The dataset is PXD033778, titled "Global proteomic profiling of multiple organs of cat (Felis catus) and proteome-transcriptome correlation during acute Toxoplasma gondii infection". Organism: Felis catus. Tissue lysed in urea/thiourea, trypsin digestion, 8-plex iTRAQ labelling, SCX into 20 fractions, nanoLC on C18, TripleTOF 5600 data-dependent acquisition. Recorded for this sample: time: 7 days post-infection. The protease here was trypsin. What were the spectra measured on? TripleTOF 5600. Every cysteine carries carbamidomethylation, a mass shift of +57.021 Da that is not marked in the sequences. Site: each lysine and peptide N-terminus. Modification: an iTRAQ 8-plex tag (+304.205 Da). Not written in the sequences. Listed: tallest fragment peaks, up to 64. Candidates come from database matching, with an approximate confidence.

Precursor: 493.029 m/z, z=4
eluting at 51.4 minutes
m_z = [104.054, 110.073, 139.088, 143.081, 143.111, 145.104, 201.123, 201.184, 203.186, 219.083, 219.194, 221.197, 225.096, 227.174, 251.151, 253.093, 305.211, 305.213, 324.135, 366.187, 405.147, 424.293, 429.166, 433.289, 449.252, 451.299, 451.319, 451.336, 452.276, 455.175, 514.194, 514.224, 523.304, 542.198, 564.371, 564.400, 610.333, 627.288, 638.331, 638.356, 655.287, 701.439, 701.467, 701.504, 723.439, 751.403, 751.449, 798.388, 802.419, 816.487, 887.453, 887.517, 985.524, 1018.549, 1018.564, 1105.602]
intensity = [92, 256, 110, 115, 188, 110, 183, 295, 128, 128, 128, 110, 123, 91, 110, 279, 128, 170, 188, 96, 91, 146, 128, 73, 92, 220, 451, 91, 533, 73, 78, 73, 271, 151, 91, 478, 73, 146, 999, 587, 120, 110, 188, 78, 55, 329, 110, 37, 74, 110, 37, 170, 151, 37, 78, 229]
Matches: {"FADILSMADHLK": "almost certain"}
Modified residues: only the fixed ones | Chemical formula: C75[13C]14H145N21[15N]2O24S | Calculated mass: 1968.0964 Da | Explained intensity: 36% | Bond coverage: 9 of 11 | Protein match: F-box protein 30 (FBXO30, A0ABI7X3H5) | Organism: Felis catus | Neutral mass: 1968.087 Da | Order taken from the database: A2-D3
Interpreted peaks: 104.054 (imm(M)) | 110.073 (imm(H)) | 305.213 (tag ion) | 424.293 (a1) | 451.319 (y1) | 452.276 (b1) | 564.400 (y2) | 638.356 (b3) | 701.467 (y3) | 816.487 (y4) | 887.517 (y5) | 1018.564 (y6) | 1105.602 (y7)